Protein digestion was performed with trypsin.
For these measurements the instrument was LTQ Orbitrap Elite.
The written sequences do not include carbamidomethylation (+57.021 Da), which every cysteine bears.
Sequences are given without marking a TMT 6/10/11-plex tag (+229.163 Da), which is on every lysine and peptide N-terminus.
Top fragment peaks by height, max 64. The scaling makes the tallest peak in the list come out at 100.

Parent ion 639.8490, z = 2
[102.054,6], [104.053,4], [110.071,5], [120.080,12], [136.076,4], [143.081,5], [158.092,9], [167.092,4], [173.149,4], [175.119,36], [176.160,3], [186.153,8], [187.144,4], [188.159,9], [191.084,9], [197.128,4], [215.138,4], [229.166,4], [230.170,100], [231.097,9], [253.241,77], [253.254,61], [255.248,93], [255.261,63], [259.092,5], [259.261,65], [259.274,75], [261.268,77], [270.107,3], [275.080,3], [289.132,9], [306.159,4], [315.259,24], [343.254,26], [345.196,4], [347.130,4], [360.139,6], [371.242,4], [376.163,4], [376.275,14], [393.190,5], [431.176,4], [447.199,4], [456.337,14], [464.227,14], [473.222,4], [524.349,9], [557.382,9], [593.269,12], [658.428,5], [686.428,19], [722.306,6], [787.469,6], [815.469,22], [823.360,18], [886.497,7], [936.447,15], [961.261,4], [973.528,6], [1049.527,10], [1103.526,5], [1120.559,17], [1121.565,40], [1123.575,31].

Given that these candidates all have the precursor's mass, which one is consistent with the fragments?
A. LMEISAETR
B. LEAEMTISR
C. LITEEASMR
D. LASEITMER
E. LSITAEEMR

Answer: C

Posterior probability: 99%
Fragment ions: 230.170 [cleaved tag], 175.119 [y1], 343.254 [b1], 315.259 [a1], 815.469 [b5], 686.428 [b4], 823.360 [y7], 936.447 [y8], 456.337 [b2], 464.227 [y4], 593.269 [y5], 557.382 [b3], 158.092 [y1-NH3], 289.132 [y2-NH3], 102.054 [immonium E], 787.469 [a5], 722.306 [y6], 360.139 [internal TEE], 658.428 [a4], 393.190 [y3], 473.222 [internal ITEE], 447.199 [y4-NH3], 376.163 [y3-NH3], 104.053 [immonium M], 306.159 [y2], 431.176 [internal TEEA]